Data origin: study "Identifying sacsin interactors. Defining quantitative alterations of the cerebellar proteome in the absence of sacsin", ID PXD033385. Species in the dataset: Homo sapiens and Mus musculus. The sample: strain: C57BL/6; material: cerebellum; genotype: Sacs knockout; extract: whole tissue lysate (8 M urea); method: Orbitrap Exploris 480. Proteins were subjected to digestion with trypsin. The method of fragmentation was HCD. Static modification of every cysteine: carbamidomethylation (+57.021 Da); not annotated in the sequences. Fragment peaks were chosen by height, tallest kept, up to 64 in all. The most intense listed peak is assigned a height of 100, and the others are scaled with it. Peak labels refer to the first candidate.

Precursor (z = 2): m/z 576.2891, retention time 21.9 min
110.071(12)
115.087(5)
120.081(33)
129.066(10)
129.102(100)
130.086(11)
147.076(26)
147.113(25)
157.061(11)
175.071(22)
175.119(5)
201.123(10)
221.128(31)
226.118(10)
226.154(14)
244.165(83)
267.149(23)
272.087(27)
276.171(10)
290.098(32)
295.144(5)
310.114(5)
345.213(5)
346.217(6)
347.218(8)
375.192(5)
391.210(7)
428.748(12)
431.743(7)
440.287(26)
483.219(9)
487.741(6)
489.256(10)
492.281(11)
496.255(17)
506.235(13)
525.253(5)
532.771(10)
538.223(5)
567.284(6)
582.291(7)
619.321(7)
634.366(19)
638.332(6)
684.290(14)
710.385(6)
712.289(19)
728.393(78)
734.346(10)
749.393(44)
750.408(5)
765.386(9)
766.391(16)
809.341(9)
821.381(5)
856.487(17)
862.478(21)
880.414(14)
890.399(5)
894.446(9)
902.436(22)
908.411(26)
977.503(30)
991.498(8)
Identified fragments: 110.071 immonium H, 129.102 y(1)-18, 130.086 y(1)-17, 147.076 a(2), 147.113 y(1), 157.061 b(2)-18, 175.071 b(2), 226.154 y(2)-18, 244.165 y(2), 272.087 b(3)-18, 290.098 b(3), 310.114 int DGH, 391.210 int GHPV, 431.743 y(8)(2+), 440.287 y(4), 489.256 y(9)(2+), 532.771 y(10)(2+), 567.284 prec-18(2+), 634.366 y(6), 684.290 a(7), 712.289 b(7), 749.393 y(7), 809.341 b(8), 862.478 y(8), 880.414 a(9), 890.399 b(9)-18, 908.411 b(9), 977.503 y(9)
Best hit: SSDLDGHPVPK (confident, 99%)
Modifications: none
Monoisotopic mass: 1150.5619 Da
Explained intensity: 58%
Bond coverage: 9 of 10
Specificity: one end was not made by the enzyme
Stretches of unproven order: G6-H7